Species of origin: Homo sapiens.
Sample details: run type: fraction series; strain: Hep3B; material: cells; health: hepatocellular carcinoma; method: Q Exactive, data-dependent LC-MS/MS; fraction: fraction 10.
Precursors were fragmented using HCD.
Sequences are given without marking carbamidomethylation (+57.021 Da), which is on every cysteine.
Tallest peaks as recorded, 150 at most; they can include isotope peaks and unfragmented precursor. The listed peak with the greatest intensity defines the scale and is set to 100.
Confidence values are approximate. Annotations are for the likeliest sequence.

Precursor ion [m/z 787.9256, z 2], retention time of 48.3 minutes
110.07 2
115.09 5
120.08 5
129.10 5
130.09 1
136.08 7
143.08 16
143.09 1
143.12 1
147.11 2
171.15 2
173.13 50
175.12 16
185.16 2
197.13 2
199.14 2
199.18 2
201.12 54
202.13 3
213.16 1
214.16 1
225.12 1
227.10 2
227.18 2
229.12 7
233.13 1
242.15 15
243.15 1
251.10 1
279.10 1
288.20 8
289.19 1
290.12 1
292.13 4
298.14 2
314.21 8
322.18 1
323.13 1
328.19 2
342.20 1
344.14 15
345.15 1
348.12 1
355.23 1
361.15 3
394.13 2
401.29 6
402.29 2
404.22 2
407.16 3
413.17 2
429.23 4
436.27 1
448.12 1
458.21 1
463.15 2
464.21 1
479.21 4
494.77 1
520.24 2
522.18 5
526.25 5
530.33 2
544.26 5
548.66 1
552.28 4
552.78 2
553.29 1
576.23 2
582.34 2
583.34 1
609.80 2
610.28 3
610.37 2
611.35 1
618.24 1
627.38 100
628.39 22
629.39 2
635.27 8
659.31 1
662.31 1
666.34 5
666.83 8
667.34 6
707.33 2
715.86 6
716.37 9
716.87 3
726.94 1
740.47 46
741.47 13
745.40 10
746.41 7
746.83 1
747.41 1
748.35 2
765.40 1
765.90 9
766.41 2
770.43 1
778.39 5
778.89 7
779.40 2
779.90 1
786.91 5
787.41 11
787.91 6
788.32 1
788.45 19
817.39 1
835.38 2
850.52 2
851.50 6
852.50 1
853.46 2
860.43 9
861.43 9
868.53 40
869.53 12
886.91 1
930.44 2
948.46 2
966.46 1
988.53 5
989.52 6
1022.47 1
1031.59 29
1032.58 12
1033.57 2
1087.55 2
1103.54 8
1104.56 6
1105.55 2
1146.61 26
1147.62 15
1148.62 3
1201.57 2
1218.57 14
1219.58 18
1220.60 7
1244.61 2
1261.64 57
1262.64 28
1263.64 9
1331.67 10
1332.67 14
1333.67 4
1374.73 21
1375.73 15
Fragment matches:
| m/z | ion |
|---|---|
| 175.12 | y1 +R |
| 288.20 | y2 +L |
| 401.29 | y3 +I |
| 530.33 | y4 +E |
| 627.38 | y5 +P |
| 740.47 | y6 +L |
| 868.53 | y7 +Q |
| 1031.59 | y8 +Y |
| 1146.61 | y9 +D |
| 1261.64 | y10 +D |
| 1374.73 | y11 +L |
| 201.12 | b2 +SL |
| 314.21 | b3 +L |
| 429.23 | b4 +D |
| 544.26 | b5 +D |
| 707.33 | b6 +Y |
| 835.38 | b7 +Q |
| 948.46 | b8 +L |
| 850.52 | y7-H2O |
| 851.50 | y7-NH3 |
| 1244.61 | y10-NH3 |
| 526.25 | b5-H2O |
| 173.13 | a2 |
| 199.18 | internal LL-CO |
| 214.16 | internal QL-CO |
| 227.10 | internal PE |
| 227.18 | internal LL |
| 229.12 | internal LD |
| 242.15 | internal QL |
| 251.10 | internal DY-CO |
| 279.10 | internal DY |
| 292.13 | internal YQ |
| 342.20 | internal LLD |
| 344.14 | internal LDD |
| 394.13 | internal DDY |
| 407.16 | internal DYQ |
| 520.24 | internal DYQL |
| 522.18 | internal DDYQ |
| 136.08 | imm. Y |
| 202.13 | b2+i |
| 243.15 | internal QL+i |
| 345.15 | internal LDD+i |
| 402.29 | y3+i |
| 628.39 | y5+i |
| 629.39 | y5+2i |
| 741.47 | y6+i |
| 852.50 | y7-NH3+i |
| 869.53 | y7+i |
| 1032.58 | y8+i |
| 1147.62 | y9+i |
| 1148.62 | y9+2i |
| 1262.64 | y10+i |
| 1263.64 | y10+2i |
| 1375.73 | y11+i |
ID: SLLDDYQLPEILR, 99%
Mods: none | Explained intensity: 66% | Cleavages seen: 11 of 12 | Protein: ATP-dependent DNA/RNA helicase DHX36 (DHX36, Q9H2U1) | Organism: Homo sapiens | Neutral mass: 1573.837 Da | Residues whose order the peaks leave open: S1-L2